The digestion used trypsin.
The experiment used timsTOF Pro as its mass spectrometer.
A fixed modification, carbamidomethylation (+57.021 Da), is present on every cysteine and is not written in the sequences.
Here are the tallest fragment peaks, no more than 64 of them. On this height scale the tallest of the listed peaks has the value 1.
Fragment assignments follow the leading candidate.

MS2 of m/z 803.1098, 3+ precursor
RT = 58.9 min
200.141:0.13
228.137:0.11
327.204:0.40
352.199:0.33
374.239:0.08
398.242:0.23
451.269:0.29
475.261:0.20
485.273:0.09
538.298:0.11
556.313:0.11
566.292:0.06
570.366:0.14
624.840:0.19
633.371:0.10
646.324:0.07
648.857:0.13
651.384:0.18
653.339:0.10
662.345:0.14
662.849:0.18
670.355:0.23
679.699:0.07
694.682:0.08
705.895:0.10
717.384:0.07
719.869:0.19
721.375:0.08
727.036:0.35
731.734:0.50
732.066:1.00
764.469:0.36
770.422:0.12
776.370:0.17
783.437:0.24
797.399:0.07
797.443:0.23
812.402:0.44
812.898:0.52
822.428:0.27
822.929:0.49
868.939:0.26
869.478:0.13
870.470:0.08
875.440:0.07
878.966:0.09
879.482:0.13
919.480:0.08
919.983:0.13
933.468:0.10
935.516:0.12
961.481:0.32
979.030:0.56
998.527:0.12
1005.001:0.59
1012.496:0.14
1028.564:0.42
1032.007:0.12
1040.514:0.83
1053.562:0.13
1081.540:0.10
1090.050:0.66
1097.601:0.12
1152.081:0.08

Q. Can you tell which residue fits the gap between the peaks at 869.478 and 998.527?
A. The interval measures 129.049 and matches glutamate (E), residue mass 129.043.

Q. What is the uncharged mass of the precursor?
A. 2406.308 Da, which is the difference m/z − 1.00728 multiplied by 3.

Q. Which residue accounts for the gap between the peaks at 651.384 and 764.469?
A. gap=113.085; residue=leucine or isoleucine (L/I); residue mass=113.084

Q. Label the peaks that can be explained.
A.
m/z 374.239: y4+
m/z 570.366: y6+
m/z 869.478: y9+
m/z 998.527: y10+
m/z 556.313: y11++
m/z 624.840: y12++
m/z 822.428: y16++
m/z 878.966: y17++
m/z 935.516: y18++
m/z 979.030: y19++
m/z 1028.564: y20++
m/z 731.734: y21+++
m/z 352.199: b3+
m/z 451.269: b4+
m/z 538.298: b5+
m/z 651.384: b6+
m/z 764.469: b7+
m/z 648.857: b12++
m/z 919.480: b17++
m/z 870.470: y17-NH3++
m/z 633.371: b6-H2O+
m/z 797.443: prec-NH3+++
m/z 228.137: int. AVG
m/z 327.204: int. VAVG
m/z 732.066: y21+++ isotope
m/z 822.929: y16++ isotope
m/z 919.983: b17++ isotope

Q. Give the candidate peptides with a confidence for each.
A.
1. TLHVSLIPNPSHLEANNPVAVGK 0.99